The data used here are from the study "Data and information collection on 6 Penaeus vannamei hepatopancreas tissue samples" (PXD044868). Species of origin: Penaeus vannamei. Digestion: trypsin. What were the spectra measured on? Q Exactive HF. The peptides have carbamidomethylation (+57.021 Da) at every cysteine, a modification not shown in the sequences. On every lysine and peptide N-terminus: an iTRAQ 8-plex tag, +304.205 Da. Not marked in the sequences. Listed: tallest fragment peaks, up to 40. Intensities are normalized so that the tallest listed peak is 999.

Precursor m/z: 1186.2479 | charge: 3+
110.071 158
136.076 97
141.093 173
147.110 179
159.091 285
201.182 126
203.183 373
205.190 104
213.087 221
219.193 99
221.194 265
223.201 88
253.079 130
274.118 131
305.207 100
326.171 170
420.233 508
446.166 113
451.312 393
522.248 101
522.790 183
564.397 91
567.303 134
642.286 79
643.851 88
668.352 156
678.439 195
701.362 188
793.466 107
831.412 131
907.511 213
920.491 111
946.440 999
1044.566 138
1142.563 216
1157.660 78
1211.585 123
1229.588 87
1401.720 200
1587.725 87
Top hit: DFTYDPVSWGDMPDLINELHNDNIK (prob. 99%)
Modified residues: only the fixed ones
Precursor error: -6.3 ppm
Intensity explained: 70%
Backbone bonds with an ion: 16 of 24
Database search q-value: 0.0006
Taxon: Penaeus vannamei
Stretches of unproven order: P6-V7, W9-D11, M12-N17
Assignments:
- 110.071: immonium H
- 136.076: immonium Y
- 159.091: immonium W
- 213.087: internal DP
- 274.118: internal SW
- 326.171: internal PDL
- 420.233: b1
- 446.166: internal SWGD
- 451.312: y1
- 522.790: y6^2+
- 564.397: y2
- 567.303: b2
- 642.286: internal PVSWGD
- 643.851: y8^2+
- 668.352: b3
- 678.439: y3
- 793.466: y4
- 831.412: b4
- 907.511: y5
- 946.440: b5
- 1044.566: y6
- 1142.563: b7
- 1157.660: y7
- 1211.585: b8-18
- 1229.588: b8
- 1587.725: b11